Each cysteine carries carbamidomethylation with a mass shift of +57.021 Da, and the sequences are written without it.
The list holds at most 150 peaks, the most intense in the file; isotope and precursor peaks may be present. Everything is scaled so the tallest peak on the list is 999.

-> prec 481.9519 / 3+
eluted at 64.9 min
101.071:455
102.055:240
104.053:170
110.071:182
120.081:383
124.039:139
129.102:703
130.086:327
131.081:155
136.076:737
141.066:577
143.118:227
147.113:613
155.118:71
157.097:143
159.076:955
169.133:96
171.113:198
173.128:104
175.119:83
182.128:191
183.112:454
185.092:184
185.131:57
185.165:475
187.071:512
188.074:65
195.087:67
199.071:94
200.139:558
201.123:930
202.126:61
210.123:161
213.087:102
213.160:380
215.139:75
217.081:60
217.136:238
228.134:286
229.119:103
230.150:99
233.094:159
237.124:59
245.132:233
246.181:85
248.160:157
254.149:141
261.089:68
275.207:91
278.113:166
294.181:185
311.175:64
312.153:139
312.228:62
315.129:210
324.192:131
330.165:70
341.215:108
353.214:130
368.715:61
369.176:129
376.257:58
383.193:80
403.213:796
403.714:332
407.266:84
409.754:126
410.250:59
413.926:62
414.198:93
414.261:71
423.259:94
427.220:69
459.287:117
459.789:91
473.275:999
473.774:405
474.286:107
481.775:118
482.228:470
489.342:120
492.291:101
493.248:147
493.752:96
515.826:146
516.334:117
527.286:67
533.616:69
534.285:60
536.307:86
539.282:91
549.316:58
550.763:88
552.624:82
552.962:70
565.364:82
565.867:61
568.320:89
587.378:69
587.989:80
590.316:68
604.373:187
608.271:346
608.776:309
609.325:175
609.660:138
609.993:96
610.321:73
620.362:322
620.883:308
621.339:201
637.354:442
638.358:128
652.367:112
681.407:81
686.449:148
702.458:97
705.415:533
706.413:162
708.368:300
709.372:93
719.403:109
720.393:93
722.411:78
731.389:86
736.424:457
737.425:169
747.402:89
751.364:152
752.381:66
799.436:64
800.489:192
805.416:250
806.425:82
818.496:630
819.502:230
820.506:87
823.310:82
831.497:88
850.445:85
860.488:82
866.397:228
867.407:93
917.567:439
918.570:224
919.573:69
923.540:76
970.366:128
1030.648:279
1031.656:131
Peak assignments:
147.113 y1 +K
275.207 y2 +K
376.257 y3 +T
489.342 y4 +L
604.373 y5 +D
705.415 y6 +T
353.214 y6++
818.496 y7 +L
409.754 y7++
917.567 y8 +V
459.287 y8++
1030.648 y9 +I
515.826 y9++
565.364 y10++ +V
187.071 b2 +GE
315.129 b3 +Q
414.198 b4 +V
527.286 b5 +I
129.102 y1-H2O
130.086 y1-NH3
800.489 y7-H2O
620.883 y11-NH3++
609.325 b6-NH3
722.411 b7-NH3
159.076 a2
312.153 internal LTD-H2O
312.228 internal VIV
330.165 internal LTD
341.215 internal QVI
101.071 Imm-Q
102.055 Imm-E
188.074 b2 M+1
459.789 y8++ M+1
565.867 y10++ M+1
706.413 y6 M+1
819.502 y7 M+1
820.506 y7 M+2
918.570 y8 M+1
919.573 y8 M+2
1031.656 y9 M+1
Sequence: GEQVIVLTDLTKK
Chance of being right: 99%
Other contenders: none
Calculated mass: 1442.8344 Da; Error: -0.4 ppm; Matched intensity: 32%; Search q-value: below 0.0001; Precursor neutral mass: 1442.834 Da; Residues whose order the peaks leave open: G1-E2
Looks chimeric with: QVVTELFK (2+, m/z 482.28): b2 228.134, y2 294.181, y3 407.266, y4 536.307, y5 637.354, y6 736.424

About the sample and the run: Digestion: trypsin. Setup: Orbitrap Exploris 480, HCD.